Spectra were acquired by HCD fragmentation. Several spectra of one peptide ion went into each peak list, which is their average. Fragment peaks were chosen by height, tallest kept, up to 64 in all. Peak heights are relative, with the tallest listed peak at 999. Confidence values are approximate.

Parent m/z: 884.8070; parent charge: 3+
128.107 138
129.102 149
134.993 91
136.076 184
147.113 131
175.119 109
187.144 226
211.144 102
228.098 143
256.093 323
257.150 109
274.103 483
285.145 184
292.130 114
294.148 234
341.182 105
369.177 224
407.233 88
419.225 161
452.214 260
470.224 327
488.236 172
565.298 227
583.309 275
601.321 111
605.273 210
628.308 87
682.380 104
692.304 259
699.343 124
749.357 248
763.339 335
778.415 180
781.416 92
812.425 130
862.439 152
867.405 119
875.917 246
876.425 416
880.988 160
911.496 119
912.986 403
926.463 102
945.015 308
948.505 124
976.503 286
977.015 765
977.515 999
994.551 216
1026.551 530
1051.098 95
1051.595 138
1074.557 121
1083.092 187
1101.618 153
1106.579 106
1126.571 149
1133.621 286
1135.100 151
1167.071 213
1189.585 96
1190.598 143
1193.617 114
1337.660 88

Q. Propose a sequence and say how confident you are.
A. DGTITLVGAPATPHKSPEVFNLIM(ox)K (high, 99%)

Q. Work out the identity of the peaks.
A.
- 129.102: y1-H2O
- 147.113: y1
- 256.093: b3-H2O
- 274.103: b3
- 294.148: y2
- 341.182: int. APAT
- 369.177: b4-H2O
- 407.233: y3
- 470.224: b5-H2O
- 488.236: b5
- 583.309: b6-H2O
- 601.321: b6
- 682.380: b7-H2O
- 778.415: y13(2+)
- 880.988: y16-CH4SO(2+)
- 912.986: y16(2+)
- 945.015: y18-CH4SO(2+)
- 948.505: y17(2+)
- 977.015: y18(2+)
- 977.515: y18(2+) iso1
- 994.551: y19-CH4SO(2+)
- 1026.551: y19(2+)
- 1051.098: y20-CH4SO(2+)
- 1051.595: y20-CH4SO(2+) iso1
- 1083.092: y20(2+)
- 1101.618: y21-CH4SO(2+)
- 1106.579: y9
- 1133.621: y21(2+)
- 1193.617: y10

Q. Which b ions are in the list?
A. b3, b5 and b6.